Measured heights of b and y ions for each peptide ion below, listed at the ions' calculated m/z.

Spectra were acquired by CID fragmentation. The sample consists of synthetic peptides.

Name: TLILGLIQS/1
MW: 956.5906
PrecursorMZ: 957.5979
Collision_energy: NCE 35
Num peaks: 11
328.223 10 b3
347.193 20 y3
441.307 30 b4
460.277 20 y4
498.329 140 b5
517.298 80 y5
611.413 829 b6
630.382 190 y6
724.497 929 b7
743.466 100 y7
852.555 999 b8

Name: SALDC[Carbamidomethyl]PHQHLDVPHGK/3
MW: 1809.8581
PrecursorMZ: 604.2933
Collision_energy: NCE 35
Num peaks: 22
272.160 48 b3
387.187 72 b4
438.246 72 y4
451.746 24 y8^2+
515.775 24 y9^2+
523.727 48 b9^2+
537.314 132 y5
547.218 60 b5
580.269 72 b10^2+
584.305 132 y10^2+
632.831 349 y11^2+
637.783 72 b11^2+
652.341 72 y6
687.317 24 b12^2+
712.846 566 y12^2+
765.425 36 y7
770.360 999 y13^2+
781.330 24 b7
804.373 60 b14^2+
826.902 914 y14^2+
832.884 36 b15^2+
862.420 12 y15^2+

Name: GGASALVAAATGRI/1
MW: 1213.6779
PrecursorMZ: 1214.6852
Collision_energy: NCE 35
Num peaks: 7
627.346 83 b8
698.383 166 b9
769.420 83 b10
871.536 83 y9
942.573 166 y10
1083.591 999 b13
1100.642 250 y12

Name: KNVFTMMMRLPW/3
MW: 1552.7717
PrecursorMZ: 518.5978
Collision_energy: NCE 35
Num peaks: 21
205.097 140 y1
295.668 10 b5^2+
302.150 320 y2
351.691 100 y5^2+
361.189 20 b6^2+
415.234 90 y3
417.212 290 y6^2+
426.709 90 b7^2+
482.732 150 y7^2+
489.282 30 b4
492.229 80 b8^2+
570.280 210 b9^2+
571.335 180 y4
590.330 130 b5
626.822 999 b10^2+
675.348 320 b11^2+
702.376 320 y5
721.370 260 b6
833.416 170 y6
852.411 50 b7
964.457 10 y7

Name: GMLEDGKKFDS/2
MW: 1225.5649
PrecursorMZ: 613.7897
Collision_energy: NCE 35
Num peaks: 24
189.069 50 b2
221.077 40 y2
302.153 70 b3
341.182 10 y6^2+
368.145 40 y3
398.695 20 y7^2+
430.221 30 b8^2+
431.196 70 b4
463.217 40 y8^2+
496.240 150 y4
503.755 170 b9^2+
519.759 450 y9^2+
546.223 90 b5
561.268 999 b10^2+
585.279 310 y10^2+
624.335 20 y5
681.357 230 y6
731.339 40 b7
796.384 230 y7
859.434 110 b8
925.426 180 y8
1006.503 70 b9
1038.510 100 y9
1121.530 50 b10